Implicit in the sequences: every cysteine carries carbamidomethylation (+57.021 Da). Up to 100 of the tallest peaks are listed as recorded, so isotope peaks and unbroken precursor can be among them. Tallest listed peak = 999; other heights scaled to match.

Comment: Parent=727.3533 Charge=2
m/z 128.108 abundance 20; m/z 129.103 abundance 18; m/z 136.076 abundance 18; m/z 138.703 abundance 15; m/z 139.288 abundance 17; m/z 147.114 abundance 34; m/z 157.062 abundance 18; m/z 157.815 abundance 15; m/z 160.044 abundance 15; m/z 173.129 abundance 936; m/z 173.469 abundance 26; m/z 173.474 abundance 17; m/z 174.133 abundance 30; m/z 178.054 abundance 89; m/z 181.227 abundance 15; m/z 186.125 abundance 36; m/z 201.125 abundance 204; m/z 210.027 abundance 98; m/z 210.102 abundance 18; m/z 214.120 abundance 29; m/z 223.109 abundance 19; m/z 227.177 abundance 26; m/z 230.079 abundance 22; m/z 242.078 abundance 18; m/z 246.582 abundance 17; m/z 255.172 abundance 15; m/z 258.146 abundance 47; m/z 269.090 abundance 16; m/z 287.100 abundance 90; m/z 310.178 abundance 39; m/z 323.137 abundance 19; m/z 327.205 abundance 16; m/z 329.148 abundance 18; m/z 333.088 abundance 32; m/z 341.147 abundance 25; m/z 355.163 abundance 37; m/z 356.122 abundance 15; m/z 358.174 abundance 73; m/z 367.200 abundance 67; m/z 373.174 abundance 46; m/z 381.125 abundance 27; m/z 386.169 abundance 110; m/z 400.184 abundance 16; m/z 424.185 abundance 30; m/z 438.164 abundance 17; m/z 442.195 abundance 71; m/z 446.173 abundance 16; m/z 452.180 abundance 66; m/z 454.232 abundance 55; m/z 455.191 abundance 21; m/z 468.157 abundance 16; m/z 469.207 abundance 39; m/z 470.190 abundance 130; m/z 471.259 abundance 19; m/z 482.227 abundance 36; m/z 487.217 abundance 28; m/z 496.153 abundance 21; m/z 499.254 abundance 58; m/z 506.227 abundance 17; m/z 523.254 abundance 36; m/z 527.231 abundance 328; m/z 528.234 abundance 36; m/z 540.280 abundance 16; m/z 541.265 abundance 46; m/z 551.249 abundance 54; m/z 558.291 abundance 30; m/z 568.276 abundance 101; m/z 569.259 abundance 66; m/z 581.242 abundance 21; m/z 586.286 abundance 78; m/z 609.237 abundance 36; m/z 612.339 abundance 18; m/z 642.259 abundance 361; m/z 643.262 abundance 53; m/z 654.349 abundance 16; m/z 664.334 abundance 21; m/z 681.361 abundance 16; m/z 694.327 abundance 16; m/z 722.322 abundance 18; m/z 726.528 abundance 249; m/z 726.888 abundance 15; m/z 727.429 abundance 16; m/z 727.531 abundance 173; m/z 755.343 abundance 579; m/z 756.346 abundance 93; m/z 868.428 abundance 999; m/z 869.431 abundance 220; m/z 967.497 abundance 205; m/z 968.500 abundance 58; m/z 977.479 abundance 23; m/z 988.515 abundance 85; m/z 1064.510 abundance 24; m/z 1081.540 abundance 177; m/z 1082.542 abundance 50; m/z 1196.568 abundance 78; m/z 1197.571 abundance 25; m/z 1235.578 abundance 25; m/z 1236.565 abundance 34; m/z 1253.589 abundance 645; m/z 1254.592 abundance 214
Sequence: SIGDNVIIDCGYK [99%]
Mods: only the fixed ones | Matched intensity: 78% | Backbone bonds with an ion: 11 of 12 | Observed mass: 1452.692 Da
Matched peaks:
y1 147.114
y2 310.178
y3 367.200
y4 527.231
y5 642.259
y6 755.343
y7 868.428
y8 967.497
y9 1081.540
y10 1196.568
y11 1253.589
b2 201.125
b3 258.146
b4 373.174
b5 487.217
b6 586.286
y1-H2O 129.103
y9-NH3 1064.510
y11-H2O 1235.578
y11-NH3 1236.565
b4-H2O 355.163
b5-H2O 469.207
b5-NH3 470.190
b6-H2O 568.276
b6-NH3 569.259
b7-H2O 681.361
a2 173.129
a6 558.291
internal NV-CO 186.125
internal NV 214.120
internal II 227.177
internal DN 230.079
internal GDN 287.100
internal NVI 327.205
internal DNV 329.148
internal DCG 333.088
internal CGY 381.125
internal GDNV 386.169
internal IGDN 400.184
internal IDCG 446.173
internal DCGY 496.153
Imm-Y 136.076
a2+i 174.133
y4+i 528.234
y5+i 643.262
y6+i 756.346
y7+i 869.431
y8+i 968.500
y9+i 1082.542
y10+i 1197.571
y11+i 1254.592

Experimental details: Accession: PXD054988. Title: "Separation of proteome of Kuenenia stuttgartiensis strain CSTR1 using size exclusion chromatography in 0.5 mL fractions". The sample was prepared from Candidatus Kuenenia stuttgartensis. Recorded for this sample: run type: fraction series; strain: CSTR1; material: cell extract; extract: size exclusion fraction F4 (0.5 mL); fraction: F4. Digested with trypsin. Acquisition details: instrument Orbitrap Fusion, fragmentation HCD.